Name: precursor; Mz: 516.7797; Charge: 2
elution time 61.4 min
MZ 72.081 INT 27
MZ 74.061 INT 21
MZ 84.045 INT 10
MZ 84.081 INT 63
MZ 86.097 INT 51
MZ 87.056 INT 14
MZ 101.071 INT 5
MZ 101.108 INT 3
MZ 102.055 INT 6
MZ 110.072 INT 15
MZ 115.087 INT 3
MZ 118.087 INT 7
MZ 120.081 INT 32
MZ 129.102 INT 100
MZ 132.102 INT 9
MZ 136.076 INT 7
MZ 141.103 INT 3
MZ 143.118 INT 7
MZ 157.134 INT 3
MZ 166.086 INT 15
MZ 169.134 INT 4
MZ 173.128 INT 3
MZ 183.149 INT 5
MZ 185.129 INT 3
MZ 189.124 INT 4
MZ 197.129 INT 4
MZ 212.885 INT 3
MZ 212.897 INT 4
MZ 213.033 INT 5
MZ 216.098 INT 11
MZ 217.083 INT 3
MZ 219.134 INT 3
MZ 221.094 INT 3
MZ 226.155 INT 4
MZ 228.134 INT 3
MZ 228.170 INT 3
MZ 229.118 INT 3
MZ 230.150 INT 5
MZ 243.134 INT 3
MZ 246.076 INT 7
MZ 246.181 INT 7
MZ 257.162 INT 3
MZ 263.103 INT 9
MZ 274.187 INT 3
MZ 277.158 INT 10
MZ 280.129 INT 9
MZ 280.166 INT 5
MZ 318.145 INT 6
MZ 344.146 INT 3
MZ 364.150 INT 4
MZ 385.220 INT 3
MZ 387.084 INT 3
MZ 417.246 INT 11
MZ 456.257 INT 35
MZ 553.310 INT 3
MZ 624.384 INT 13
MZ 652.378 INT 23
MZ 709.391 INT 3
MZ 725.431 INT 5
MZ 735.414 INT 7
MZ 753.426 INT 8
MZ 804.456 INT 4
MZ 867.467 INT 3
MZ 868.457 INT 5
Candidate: REVAPVTNF
Est. probability: 99%
Alternative assignments: n/a
Chemical formula: C46H73N13O14
Monoisotopic mass: 1031.5400 Da
Mass error: +4.7 ppm
Cleavages seen: 6 of 8
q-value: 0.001
Source protein: G patch domain-containing protein 2-like (GPATCH2L, Q9NWQ4)
Position in protein: 77-85
Order not shown by the fragments: R1-V3
Ions assigned:
MZ 72.081 INT 27 (imm(V))
MZ 74.061 INT 21 (imm(T))
MZ 84.045 INT 10 (imm(E-H2O))
MZ 84.081 INT 63 (n/a)
MZ 86.097 INT 51 (n/a)
MZ 87.056 INT 14 (imm(N))
MZ 101.071 INT 5 (n/a)
MZ 101.108 INT 3 (n/a)
MZ 102.055 INT 6 (imm(E))
MZ 110.072 INT 15 (n/a)
MZ 115.087 INT 3 (n/a)
MZ 118.087 INT 7 (n/a)
MZ 120.081 INT 32 (imm(F))
MZ 129.102 INT 100 (n/a)
MZ 132.102 INT 9 (n/a)
MZ 136.076 INT 7 (n/a)
MZ 141.103 INT 3 (n/a)
MZ 143.118 INT 7 (n/a)
MZ 157.134 INT 3 (n/a)
MZ 166.086 INT 15 (y_1)
MZ 169.134 INT 4 (n/a)
MZ 173.128 INT 3 (n/a)
MZ 183.149 INT 5 (n/a)
MZ 185.129 INT 3 (n/a)
MZ 189.124 INT 4 (n/a)
MZ 197.129 INT 4 (n/a)
MZ 212.885 INT 3 (n/a)
MZ 212.897 INT 4 (n/a)
MZ 213.033 INT 5 (n/a)
MZ 216.098 INT 11 (n/a)
MZ 217.083 INT 3 (n/a)
MZ 219.134 INT 3 (n/a)
MZ 221.094 INT 3 (n/a)
MZ 226.155 INT 4 (n/a)
MZ 228.134 INT 3 (n/a)
MZ 228.170 INT 3 (n/a)
MZ 229.118 INT 3 (n/a)
MZ 230.150 INT 5 (n/a)
MZ 243.134 INT 3 (n/a)
MZ 246.076 INT 7 (n/a)
MZ 246.181 INT 7 (n/a)
MZ 257.162 INT 3 (n/a)
MZ 263.103 INT 9 (y_2-NH3)
MZ 274.187 INT 3 (n/a)
MZ 277.158 INT 10 (b_5++)
MZ 280.129 INT 9 (y_2)
MZ 280.166 INT 5 (n/a)
MZ 318.145 INT 6 (n/a)
MZ 344.146 INT 3 (n/a)
MZ 364.150 INT 4 (y_3-NH3)
MZ 385.220 INT 3 (b_3)
MZ 387.084 INT 3 (n/a)
MZ 417.246 INT 11 (n/a)
MZ 456.257 INT 35 (b_4)
MZ 553.310 INT 3 (b_5)
MZ 624.384 INT 13 (a_6)
MZ 652.378 INT 23 (b_6)
MZ 709.391 INT 3 (n/a)
MZ 725.431 INT 5 (a_7)
MZ 735.414 INT 7 (b_7-H2O)
MZ 753.426 INT 8 (b_7)
MZ 804.456 INT 4 (n/a)
MZ 867.467 INT 3 (b_8)
MZ 868.457 INT 5 (n/a)

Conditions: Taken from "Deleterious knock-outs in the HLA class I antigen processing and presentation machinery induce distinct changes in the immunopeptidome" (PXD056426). The sample originates from Homo sapiens. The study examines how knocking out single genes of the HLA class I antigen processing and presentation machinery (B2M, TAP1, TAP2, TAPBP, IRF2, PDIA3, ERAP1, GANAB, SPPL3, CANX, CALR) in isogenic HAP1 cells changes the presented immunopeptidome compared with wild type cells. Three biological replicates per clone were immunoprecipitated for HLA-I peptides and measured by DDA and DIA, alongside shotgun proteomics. Conditions of this sample: strain: HAP1; material: cultured cells; extract: HLA class I immunopeptides (W6/32 immunoprecipitation). Undigested sample; no protease applied. Note that the data were acquired on Q Exactive HF with HCD fragmentation.